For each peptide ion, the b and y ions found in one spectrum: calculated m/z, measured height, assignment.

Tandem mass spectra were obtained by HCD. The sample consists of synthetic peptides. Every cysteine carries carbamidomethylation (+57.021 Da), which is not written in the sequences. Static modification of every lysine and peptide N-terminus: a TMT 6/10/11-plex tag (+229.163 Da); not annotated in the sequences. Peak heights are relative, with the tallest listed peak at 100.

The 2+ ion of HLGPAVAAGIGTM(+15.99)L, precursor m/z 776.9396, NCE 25
peak 279.137 / 65 y2
peak 367.229 / 13 b1
peak 380.185 / 29 y3
peak 437.206 / 47 y4
peak 438.269 / 22 b7^2+
peak 473.787 / 18 b8^2+
peak 480.313 / 20 b2
peak 502.298 / 100 b9^2+
peak 537.335 / 10 b3
peak 550.291 / 15 y5
peak 558.840 / 27 b10^2+
peak 587.351 / 32 b11^2+
peak 607.312 / 31 y6
peak 637.875 / 37 b12^2+
peak 678.349 / 17 y7
peak 705.424 / 14 b5
peak 711.392 / 43 b13^2+
peak 749.386 / 18 y8
peak 804.493 / 42 b6
peak 875.530 / 44 b7
peak 946.567 / 62 b8
peak 1003.589 / 37 b9
peak 1016.544 / 2 y11
peak 1073.566 / 4 y12
peak 1116.673 / 79 b10
peak 1173.694 / 25 b11
peak 1274.742 / 15 b12

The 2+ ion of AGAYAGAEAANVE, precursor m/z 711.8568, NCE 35
peak 148.060 / 10 y1
peak 247.129 / 21 y2
peak 301.207 / 6 b1
peak 358.229 / 3 b2
peak 429.266 / 17 b3
peak 592.329 / 42 b4
peak 663.366 / 53 b5
peak 720.388 / 100 b6
peak 791.425 / 74 b7
peak 920.468 / 61 b8
peak 991.505 / 31 b9
peak 1062.542 / 17 b10
peak 1176.585 / 12 b11

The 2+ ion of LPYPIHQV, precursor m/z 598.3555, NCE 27
peak 246.145 / 19 y2
peak 343.254 / 25 b1
peak 383.204 / 44 y3
peak 475.787 / 65 b6^2+
peak 496.288 / 1 y4
peak 539.816 / 100 b7^2+
peak 593.341 / 11 y5
peak 603.370 / 22 b3
peak 700.423 / 2 b4
peak 813.507 / 53 b5
peak 853.457 / 9 y7
peak 950.566 / 17 b6

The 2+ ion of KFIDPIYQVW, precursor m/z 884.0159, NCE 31
peak 205.097 / 6 y1
peak 304.166 / 6 y2
peak 432.224 / 2 y3
peak 530.334 / 13 b5^2+
peak 586.876 / 37 b6^2+
peak 668.407 / 44 b7^2+
peak 732.437 / 100 b8^2+
peak 734.497 / 4 b2
peak 781.971 / 27 b9^2+
peak 847.581 / 5 b3
peak 962.608 / 45 b4
peak 1059.660 / 3 b5
peak 1172.744 / 17 b6
peak 1335.808 / 14 b7
peak 1463.866 / 7 b8
peak 1562.935 / 1 b9

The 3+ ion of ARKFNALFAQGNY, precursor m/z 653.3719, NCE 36
peak 182.081 / 27 y1
peak 296.124 / 12 y2
peak 301.207 / 5 b1
peak 353.146 / 3 y3
peak 538.342 / 14 b5^2+
peak 573.861 / 26 b6^2+
peak 630.403 / 64 b7^2+
peak 703.937 / 100 b8^2+
peak 739.456 / 79 b9^2+
peak 803.485 / 49 b10^2+
peak 831.996 / 30 b11^2+
peak 889.017 / 26 b12^2+

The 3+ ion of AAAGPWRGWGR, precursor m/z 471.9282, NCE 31
peak 175.119 / 25 y1
peak 372.244 / 12 b2
peak 443.282 / 25 b3
peak 470.272 / 12 b7^2+
peak 475.241 / 50 y4
peak 500.303 / 100 b4
peak 557.289 / 12 y10^2+
peak 591.822 / 12 b9^2+
peak 620.333 / 38 b10^2+

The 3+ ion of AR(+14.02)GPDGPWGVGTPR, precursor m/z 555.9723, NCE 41
peak 175.119 / 11 y1
peak 236.166 / 6 b2^2+
peak 264.676 / 4 b3^2+
peak 272.172 / 11 y2
peak 301.207 / 4 b1
peak 313.203 / 1 b4^2+
peak 370.716 / 100 b5^2+
peak 373.219 / 2 y3
peak 399.227 / 9 b6^2+
peak 430.241 / 12 y4
peak 435.235 / 1 y8^2+
peak 447.753 / 9 b7^2+
peak 529.309 / 6 y5
peak 540.793 / 4 b8^2+
peak 569.304 / 26 b9^2+
peak 586.331 / 29 y6
peak 618.838 / 4 b10^2+
peak 647.349 / 7 b11^2+
peak 740.425 / 6 b5
peak 772.410 / 10 y7
peak 797.447 / 4 b6
peak 869.463 / 3 y8
peak 926.484 / 20 y9
peak 1137.600 / 2 b9
peak 1195.585 / 1 y12

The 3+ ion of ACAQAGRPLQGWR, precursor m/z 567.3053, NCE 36
peak 175.119 / 92 y1
peak 301.207 / 13 b1
peak 378.711 / 15 y6^2+
peak 418.220 / 11 y3
peak 461.238 / 26 b2
peak 472.750 / 48 b7^2+
peak 485.272 / 5 y8^2+
peak 520.791 / 5 y9^2+
peak 521.277 / 10 b8^2+
peak 532.275 / 29 b3
peak 577.819 / 6 b9^2+
peak 620.339 / 6 y11^2+
peak 641.848 / 23 b10^2+
peak 659.362 / 10 y5
peak 660.334 / 34 b4
peak 670.359 / 48 b11^2+
peak 700.354 / 16 y12^2+
peak 731.371 / 29 b5
peak 756.415 / 100 y6
peak 763.398 / 32 b12^2+
peak 788.392 / 15 b6

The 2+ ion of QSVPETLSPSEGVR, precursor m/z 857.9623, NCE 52
peak 175.119 / 49 y1
peak 274.187 / 3 y2
peak 331.209 / 22 y3
peak 358.229 / 100 b1
peak 445.261 / 59 b2
peak 460.251 / 2 y4
peak 544.329 / 17 b3
peak 644.336 / 3 y6
peak 731.368 / 1 y7
peak 770.425 / 3 b5
peak 871.472 / 1 b6

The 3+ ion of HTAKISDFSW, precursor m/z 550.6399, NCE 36
peak 205.097 / 16 y1
peak 234.642 / 1 b2^2+
peak 270.161 / 1 b3^2+
peak 292.129 / 12 y2
peak 367.229 / 7 b1
peak 448.790 / 15 b4^2+
peak 468.277 / 2 b2
peak 505.332 / 6 b5^2+
peak 539.314 / 2 b3
peak 548.848 / 6 b6^2+
peak 606.361 / 100 b7^2+
peak 679.895 / 15 b8^2+
peak 723.411 / 10 b9^2+

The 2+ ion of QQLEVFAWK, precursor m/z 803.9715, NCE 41
peak 358.229 / 100 b1
peak 376.276 / 74 y1
peak 486.287 / 89 b2
peak 562.355 / 54 y2
peak 599.371 / 39 b3
peak 633.392 / 34 y3
peak 728.414 / 97 b4
peak 780.461 / 27 y4
peak 827.482 / 43 b5
peak 879.529 / 12 y5
peak 974.551 / 24 b6
peak 1008.572 / 8 y6
peak 1045.588 / 14 b7
peak 1121.656 / 5 y7
peak 1231.667 / 2 b8
peak 1249.714 / 3 y8

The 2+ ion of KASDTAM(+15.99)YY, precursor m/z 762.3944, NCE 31
peak 182.081 / 3 y1
peak 345.145 / 12 y2
peak 430.766 / 46 b4^2+
peak 481.290 / 15 b5^2+
peak 492.180 / 4 y3
peak 516.808 / 61 b6^2+
peak 587.428 / 6 b1
peak 590.326 / 100 b7^2+
peak 658.465 / 2 b2
peak 671.857 / 33 b8^2+
peak 745.497 / 1 b3
peak 860.524 / 11 b4
peak 961.572 / 7 b5
peak 1032.609 / 15 b6
peak 1179.644 / 7 b7